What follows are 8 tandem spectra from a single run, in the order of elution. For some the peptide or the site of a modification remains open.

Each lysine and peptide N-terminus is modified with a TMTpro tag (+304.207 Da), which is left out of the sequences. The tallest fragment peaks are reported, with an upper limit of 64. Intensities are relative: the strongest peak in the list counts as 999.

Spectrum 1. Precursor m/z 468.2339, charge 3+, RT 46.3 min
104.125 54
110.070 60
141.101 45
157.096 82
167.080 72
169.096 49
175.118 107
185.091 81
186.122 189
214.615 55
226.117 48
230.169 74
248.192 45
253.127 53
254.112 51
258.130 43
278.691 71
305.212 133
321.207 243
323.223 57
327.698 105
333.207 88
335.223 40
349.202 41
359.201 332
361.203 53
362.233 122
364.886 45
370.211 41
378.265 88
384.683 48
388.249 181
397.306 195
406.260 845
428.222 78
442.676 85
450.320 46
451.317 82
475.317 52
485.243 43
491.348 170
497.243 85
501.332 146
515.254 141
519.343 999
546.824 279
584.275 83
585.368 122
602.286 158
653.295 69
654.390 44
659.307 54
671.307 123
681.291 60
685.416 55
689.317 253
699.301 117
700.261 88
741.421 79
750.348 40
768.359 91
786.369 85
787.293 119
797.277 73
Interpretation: TLPSSSS[Phospho]PSR
P(correct): 98%
Lower-ranked matches: none
Formula: C49[13C]7H97N14[15N]2O23P; Precursor error: -1.9 ppm
Peak assignments:
104.125 54 n/a
110.070 60 n/a
141.101 45 n/a
157.096 82 internal PS-CO
167.080 72 internal PS-H2O
169.096 49 n/a
175.118 107 y1+
185.091 81 internal PS
186.122 189 n/a
214.615 55 y4-H3PO4++
226.117 48 n/a
230.169 74 n/a
248.192 45 n/a
253.127 53 n/a
254.112 51 n/a
258.130 43 y5-H3PO4++
278.691 71 n/a
305.212 133 tag ion
321.207 243 n/a
323.223 57 n/a
327.698 105 n/a
333.207 88 n/a
335.223 40 n/a
349.202 41 n/a
359.201 332 y3+
361.203 53 n/a
362.233 122 n/a
364.886 45 n/a
370.211 41 n/a
378.265 88 a1+
384.683 48 n/a
388.249 181 n/a
397.306 195 n/a
406.260 845 b1+
428.222 78 y4-H3PO4+
442.676 85 y8++
450.320 46 n/a
451.317 82 n/a
475.317 52 n/a
485.243 43 n/a
491.348 170 a2+
497.243 85 n/a
501.332 146 b2-H2O+
515.254 141 y5-H3PO4+
519.343 999 b2+
546.824 279 n/a
584.275 83 n/a
585.368 122 n/a
602.286 158 y6-H3PO4+
653.295 69 n/a
654.390 44 n/a
659.307 54 n/a
671.307 123 n/a
681.291 60 n/a
685.416 55 b4-H2O+
689.317 253 y7-H3PO4+
699.301 117 n/a
700.261 88 y6+
741.421 79 n/a
750.348 40 n/a
768.359 91 n/a
786.369 85 y8-H3PO4+
787.293 119 y7+
797.277 73 n/a

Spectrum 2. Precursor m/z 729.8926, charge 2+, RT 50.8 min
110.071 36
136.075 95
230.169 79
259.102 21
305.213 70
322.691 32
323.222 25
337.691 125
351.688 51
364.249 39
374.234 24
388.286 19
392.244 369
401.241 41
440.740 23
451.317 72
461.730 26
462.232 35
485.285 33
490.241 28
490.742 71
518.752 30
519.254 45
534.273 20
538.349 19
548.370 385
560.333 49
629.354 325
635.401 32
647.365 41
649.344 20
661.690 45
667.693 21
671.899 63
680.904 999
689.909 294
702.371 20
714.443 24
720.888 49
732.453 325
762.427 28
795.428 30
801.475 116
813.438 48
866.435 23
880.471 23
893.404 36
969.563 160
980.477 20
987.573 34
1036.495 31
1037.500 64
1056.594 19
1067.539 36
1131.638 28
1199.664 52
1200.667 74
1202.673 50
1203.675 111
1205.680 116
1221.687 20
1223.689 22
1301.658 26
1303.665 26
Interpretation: SPAS[Phospho]PSPK
P(correct): 99%
Lower-ranked matches: none
Formula: C49[13C]14H106N11[15N]4O21P; Precursor error: -4.8 ppm
Peak assignments:
110.071 36 n/a
136.075 95 n/a
230.169 79 n/a
259.102 21 n/a
305.213 70 tag ion
322.691 32 n/a
323.222 25 n/a
337.691 125 n/a
351.688 51 n/a
364.249 39 a1+
374.234 24 n/a
388.286 19 n/a
392.244 369 b1+
401.241 41 y5-H3PO4++
440.740 23 n/a
451.317 72 y1+
461.730 26 n/a
462.232 35 n/a
485.285 33 y7-H3PO4++
490.241 28 n/a
490.742 71 n/a
518.752 30 n/a
519.254 45 n/a
534.273 20 y7++
538.349 19 n/a
548.370 385 y2+
560.333 49 b3+
629.354 325 b4-H3PO4+
635.401 32 y3+
647.365 41 n/a
649.344 20 n/a
661.690 45 n/a
667.693 21 n/a
671.899 63 n/a
680.904 999 p-H3PO4++
689.909 294 n/a
702.371 20 n/a
714.443 24 y4-H2O+
720.888 49 p-H2O++
732.453 325 y4+
762.427 28 n/a
795.428 30 n/a
801.475 116 y5-H3PO4+
813.438 48 b6-H3PO4+
866.435 23 n/a
880.471 23 n/a
893.404 36 b6-H2O+
969.563 160 y7-H3PO4+
980.477 20 n/a
987.573 34 n/a
1036.495 31 n/a
1037.500 64 n/a
1056.594 19 n/a
1067.539 36 y7+
1131.638 28 n/a
1199.664 52 n/a
1200.667 74 n/a
1202.673 50 n/a
1203.675 111 n/a
1205.680 116 n/a
1221.687 20 n/a
1223.689 22 n/a
1301.658 26 n/a
1303.665 26 n/a

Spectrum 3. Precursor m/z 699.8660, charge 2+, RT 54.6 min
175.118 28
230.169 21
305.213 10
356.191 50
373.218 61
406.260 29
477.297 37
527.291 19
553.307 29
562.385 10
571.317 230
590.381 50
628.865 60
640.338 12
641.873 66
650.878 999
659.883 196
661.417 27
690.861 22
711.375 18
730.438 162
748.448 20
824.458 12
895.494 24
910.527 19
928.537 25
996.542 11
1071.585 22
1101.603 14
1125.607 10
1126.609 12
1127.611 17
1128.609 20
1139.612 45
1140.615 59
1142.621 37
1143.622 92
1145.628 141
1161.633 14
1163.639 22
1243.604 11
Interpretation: TALAS[Phospho]PTPTR
P(correct): 90%
Lower-ranked matches: TALASPT[Phospho]PTR (10%)
Formula: C51[13C]7H101N14[15N]2O21P; Precursor error: -4.7 ppm
Peak assignments under the best match:
175.118 28 y1+
230.169 21 n/a
305.213 10 tag ion
356.191 50 y3-NH3+
373.218 61 y3+
406.260 29 b1+
477.297 37 b2+
527.291 19 n/a
553.307 29 y5-H2O+
562.385 10 a3+
571.317 230 y5+
590.381 50 b3+
628.865 60 n/a
640.338 12 y6-H3PO4+
641.873 66 n/a
650.878 999 p-H3PO4++
659.883 196 n/a
661.417 27 b4+
690.861 22 p-H2O++
711.375 18 y7-H3PO4+
730.438 162 b5-H3PO4+
748.448 20 n/a
824.458 12 y8-H3PO4+
895.494 24 y9-H3PO4+
910.527 19 n/a
928.537 25 b7-H3PO4+
996.542 11 n/a
1071.585 22 n/a
1101.603 14 n/a
1125.607 10 n/a
1126.609 12 n/a
1127.611 17 n/a
1128.609 20 n/a
1139.612 45 n/a
1140.615 59 n/a
1142.621 37 n/a
1143.622 92 n/a
1145.628 141 n/a
1161.633 14 n/a
1163.639 22 n/a
1243.604 11 n/a

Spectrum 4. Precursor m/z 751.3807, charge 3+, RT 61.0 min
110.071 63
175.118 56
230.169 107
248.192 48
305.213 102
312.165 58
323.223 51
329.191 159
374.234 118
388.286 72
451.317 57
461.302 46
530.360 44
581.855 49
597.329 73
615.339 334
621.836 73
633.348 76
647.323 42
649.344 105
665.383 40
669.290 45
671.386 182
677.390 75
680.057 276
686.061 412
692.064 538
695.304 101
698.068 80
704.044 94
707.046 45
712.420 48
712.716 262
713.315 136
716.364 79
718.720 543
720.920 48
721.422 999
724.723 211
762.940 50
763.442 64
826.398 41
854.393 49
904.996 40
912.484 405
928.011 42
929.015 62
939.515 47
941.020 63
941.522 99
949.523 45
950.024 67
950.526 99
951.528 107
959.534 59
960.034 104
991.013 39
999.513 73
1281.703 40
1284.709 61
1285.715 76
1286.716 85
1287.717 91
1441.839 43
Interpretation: S[Phospho]GTT[Phospho]PKPVTNATPGR
P(correct): 60%
Lower-ranked matches: SGT[Phospho]T[Phospho]PKPVTNATPGR (5%)
Peak assignments under the best match:
110.071 63 n/a
175.118 56 y1+
230.169 107 n/a
248.192 48 n/a
305.213 102 tag ion
312.165 58 y3-NH3+
323.223 51 n/a
329.191 159 y3+
374.234 118 n/a
388.286 72 n/a
451.317 57 n/a
461.302 46 n/a
530.360 44 n/a
581.855 49 n/a
597.329 73 n/a
615.339 334 n/a
621.836 73 b6-H3PO4++
633.348 76 n/a
647.323 42 n/a
649.344 105 n/a
665.383 40 n/a
669.290 45 n/a
671.386 182 n/a
677.390 75 n/a
680.057 276 n/a
686.061 412 n/a
692.064 538 n/a
695.304 101 n/a
698.068 80 n/a
704.044 94 n/a
707.046 45 n/a
712.420 48 y11-H2O++
712.716 262 n/a
713.315 136 b4-H3PO4+
716.364 79 y7+
718.720 543 p-H3PO4+++
720.920 48 n/a
721.422 999 y11++
724.723 211 n/a
762.940 50 y12-H3PO4++
763.442 64 y12-H3PO4++ iso1
826.398 41 n/a
854.393 49 n/a
904.996 40 n/a
912.484 405 y9+
928.011 42 n/a
929.015 62 n/a
939.515 47 n/a
941.020 63 n/a
941.522 99 n/a
949.523 45 n/a
950.024 67 n/a
950.526 99 n/a
951.528 107 n/a
959.534 59 n/a
960.034 104 n/a
991.013 39 n/a
999.513 73 n/a
1281.703 40 n/a
1284.709 61 n/a
1285.715 76 n/a
1286.716 85 n/a
1287.717 91 n/a
1441.839 43 y11+

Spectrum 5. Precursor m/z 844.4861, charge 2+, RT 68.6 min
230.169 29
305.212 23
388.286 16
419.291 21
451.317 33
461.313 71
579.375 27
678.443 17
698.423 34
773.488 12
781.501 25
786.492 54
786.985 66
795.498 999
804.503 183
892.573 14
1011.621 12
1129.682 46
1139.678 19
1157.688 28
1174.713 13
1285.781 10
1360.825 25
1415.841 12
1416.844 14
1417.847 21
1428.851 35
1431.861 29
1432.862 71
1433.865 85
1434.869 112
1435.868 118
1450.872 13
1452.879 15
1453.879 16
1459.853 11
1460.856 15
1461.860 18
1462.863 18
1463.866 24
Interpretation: RPAS[Phospho]TLVQK
P(correct): 75%
Lower-ranked matches: none
Peak assignments:
230.169 29 n/a
305.212 23 tag ion
388.286 16 n/a
419.291 21 n/a
451.317 33 y1+
461.313 71 b1+
579.375 27 y2+
678.443 17 y3+
698.423 34 b4-H3PO4+
773.488 12 n/a
781.501 25 n/a
786.492 54 n/a
786.985 66 n/a
795.498 999 p-H3PO4++
804.503 183 n/a
892.573 14 y5+
1011.621 12 b7-H3PO4+
1129.682 46 y8-H3PO4+
1139.678 19 b8-H3PO4+
1157.688 28 n/a
1174.713 13 n/a
1285.781 10 n/a
1360.825 25 n/a
1415.841 12 n/a
1416.844 14 n/a
1417.847 21 n/a
1428.851 35 n/a
1431.861 29 n/a
1432.862 71 n/a
1433.865 85 n/a
1434.869 112 n/a
1435.868 118 n/a
1450.872 13 n/a
1452.879 15 n/a
1453.879 16 n/a
1459.853 11 n/a
1460.856 15 n/a
1461.860 18 n/a
1462.863 18 n/a
1463.866 24 n/a

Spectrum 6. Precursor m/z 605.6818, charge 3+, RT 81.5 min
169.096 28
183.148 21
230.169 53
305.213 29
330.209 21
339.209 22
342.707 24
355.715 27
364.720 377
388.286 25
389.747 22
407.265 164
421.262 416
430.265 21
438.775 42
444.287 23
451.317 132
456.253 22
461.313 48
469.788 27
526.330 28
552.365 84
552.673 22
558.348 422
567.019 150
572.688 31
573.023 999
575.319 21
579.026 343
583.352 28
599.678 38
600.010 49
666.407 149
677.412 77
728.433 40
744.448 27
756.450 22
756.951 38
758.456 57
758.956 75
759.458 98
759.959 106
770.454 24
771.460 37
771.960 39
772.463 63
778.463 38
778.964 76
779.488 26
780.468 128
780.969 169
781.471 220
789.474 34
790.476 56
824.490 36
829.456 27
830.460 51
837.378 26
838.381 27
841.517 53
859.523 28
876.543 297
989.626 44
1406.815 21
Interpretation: RPTS[Phospho]LPLNTK
P(correct): 98%
Lower-ranked matches: none
Formula: C65[13C]14H138N17[15N]4O24P; Precursor error: -4.2 ppm
Peak assignments:
169.096 28 n/a
183.148 21 n/a
230.169 53 n/a
305.213 29 tag ion
330.209 21 b3++
339.209 22 n/a
342.707 24 n/a
355.715 27 n/a
364.720 377 b4-H3PO4++
388.286 25 n/a
389.747 22 n/a
407.265 164 n/a
421.262 416 b5-H3PO4++
430.265 21 y5-NH3++
438.775 42 y5++
444.287 23 n/a
451.317 132 y1+
456.253 22 n/a
461.313 48 b1+
469.788 27 b6-H3PO4++
526.330 28 b7-H3PO4++
552.365 84 y2+
552.673 22 n/a
558.348 422 n/a
567.019 150 n/a
572.688 31 n/a
573.023 999 p-H3PO4+++
575.319 21 b7++
579.026 343 n/a
583.352 28 b8-H3PO4++
599.678 38 p-H2O+++
600.010 49 p-NH3+++
666.407 149 y3+
677.412 77 n/a
728.433 40 b4-H3PO4+
744.448 27 n/a
756.450 22 n/a
756.951 38 n/a
758.456 57 n/a
758.956 75 n/a
759.458 98 n/a
759.959 106 n/a
770.454 24 n/a
771.460 37 n/a
771.960 39 n/a
772.463 63 n/a
778.463 38 n/a
778.964 76 n/a
779.488 26 y4+
780.468 128 n/a
780.969 169 n/a
781.471 220 n/a
789.474 34 n/a
790.476 56 n/a
824.490 36 n/a
829.456 27 n/a
830.460 51 n/a
837.378 26 n/a
838.381 27 n/a
841.517 53 b5-H3PO4+
859.523 28 y5-NH3+
876.543 297 y5+
989.626 44 y6+
1406.815 21 n/a

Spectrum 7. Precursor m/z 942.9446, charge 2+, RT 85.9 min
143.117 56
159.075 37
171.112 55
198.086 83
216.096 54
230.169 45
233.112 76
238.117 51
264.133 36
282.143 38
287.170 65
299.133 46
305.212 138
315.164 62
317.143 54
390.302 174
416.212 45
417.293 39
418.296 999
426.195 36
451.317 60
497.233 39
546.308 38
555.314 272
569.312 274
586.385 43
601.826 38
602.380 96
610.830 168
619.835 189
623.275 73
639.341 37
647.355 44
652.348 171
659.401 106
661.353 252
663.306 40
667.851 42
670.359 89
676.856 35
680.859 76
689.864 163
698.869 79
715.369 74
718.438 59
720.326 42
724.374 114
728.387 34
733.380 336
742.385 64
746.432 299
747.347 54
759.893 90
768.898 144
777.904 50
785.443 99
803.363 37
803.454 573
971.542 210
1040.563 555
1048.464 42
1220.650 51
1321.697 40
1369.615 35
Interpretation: LPSGSGPAS[Phospho]PTTGSAVD
P(correct): 99%
Lower-ranked matches: none
Formula: C70[13C]7H127N18[15N]2O32P; Precursor error: -4.9 ppm
Peak assignments:
143.117 56 internal AV-CO
159.075 37 internal TG
171.112 55 internal AV
198.086 83 internal GSA-H2O
216.096 54 internal GSA
230.169 45 n/a
233.112 76 y2+
238.117 51 n/a
264.133 36 n/a
282.143 38 n/a
287.170 65 n/a
299.133 46 internal GSGP
305.212 138 tag ion
315.164 62 internal GSAV
317.143 54 internal TGSA
390.302 174 a1+
416.212 45 n/a
417.293 39 n/a
418.296 999 b1+
426.195 36 n/a
451.317 60 n/a
497.233 39 n/a
546.308 38 n/a
555.314 272 n/a
569.312 274 n/a
586.385 43 n/a
601.826 38 n/a
602.380 96 b3+
610.830 168 n/a
619.835 189 n/a
623.275 73 n/a
639.341 37 n/a
647.355 44 n/a
652.348 171 n/a
659.401 106 b4+
661.353 252 n/a
663.306 40 n/a
667.851 42 n/a
670.359 89 n/a
676.856 35 n/a
680.859 76 n/a
689.864 163 n/a
698.869 79 n/a
715.369 74 n/a
718.438 59 a5+
720.326 42 n/a
724.374 114 n/a
728.387 34 n/a
733.380 336 n/a
742.385 64 n/a
746.432 299 b5+
747.347 54 y8+
759.893 90 n/a
768.898 144 n/a
777.904 50 n/a
785.443 99 b6-H2O+
803.363 37 n/a
803.454 573 b6+
971.542 210 b8+
1040.563 555 b9-H3PO4+
1048.464 42 n/a
1220.650 51 n/a
1321.697 40 n/a
1369.615 35 y16-H3PO4+

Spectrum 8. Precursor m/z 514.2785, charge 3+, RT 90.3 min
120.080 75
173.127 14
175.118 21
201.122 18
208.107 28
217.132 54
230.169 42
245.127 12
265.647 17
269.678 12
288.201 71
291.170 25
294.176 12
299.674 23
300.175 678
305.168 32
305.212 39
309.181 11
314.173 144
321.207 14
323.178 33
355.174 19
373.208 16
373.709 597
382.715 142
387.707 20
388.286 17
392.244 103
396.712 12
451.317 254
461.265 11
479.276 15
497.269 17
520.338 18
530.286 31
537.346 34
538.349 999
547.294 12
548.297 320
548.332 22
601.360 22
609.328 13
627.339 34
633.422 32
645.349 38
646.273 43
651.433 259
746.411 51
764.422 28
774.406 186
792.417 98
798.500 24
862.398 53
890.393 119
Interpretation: SSS[Phospho]PFLSK
P(correct): 95%
Lower-ranked matches: none
Formula: C54[13C]14H112N11[15N]4O22P; Precursor error: -3.8 ppm
Peak assignments:
120.080 75 Imm-F
173.127 14 internal LS-CO
175.118 21 n/a
201.122 18 internal LS
208.107 28 n/a
217.132 54 internal PF-CO
230.169 42 n/a
245.127 12 internal PF
265.647 17 n/a
269.678 12 y2++
288.201 71 n/a
291.170 25 n/a
294.176 12 n/a
299.674 23 n/a
300.175 678 n/a
305.168 32 n/a
305.212 39 tag ion
309.181 11 n/a
314.173 144 n/a
321.207 14 n/a
323.178 33 n/a
355.174 19 n/a
373.208 16 n/a
373.709 597 n/a
382.715 142 n/a
387.707 20 n/a
388.286 17 n/a
392.244 103 b1+
396.712 12 n/a
451.317 254 y1+
461.265 11 b2-H2O+
479.276 15 b2+
497.269 17 n/a
520.338 18 y2-H2O+
530.286 31 n/a
537.346 34 n/a
538.349 999 y2+
547.294 12 n/a
548.297 320 b3-H3PO4+
548.332 22 n/a
601.360 22 n/a
609.328 13 n/a
627.339 34 n/a
633.422 32 y3-H2O+
645.349 38 b4-H3PO4+
646.273 43 b3+
651.433 259 y3+
746.411 51 n/a
764.422 28 n/a
774.406 186 n/a
792.417 98 b5-H3PO4+
798.500 24 y4+
862.398 53 a5+
890.393 119 b5+

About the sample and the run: Phosphoproteomics runs (pSer/pThr/pTyr) of TMT-labelled multiplexed samples, acquired in several TMT batches, each fractionated before LC-MS. The sample: fraction: 5. The proteins were cleaved with trypsin. The method of fragmentation was HCD.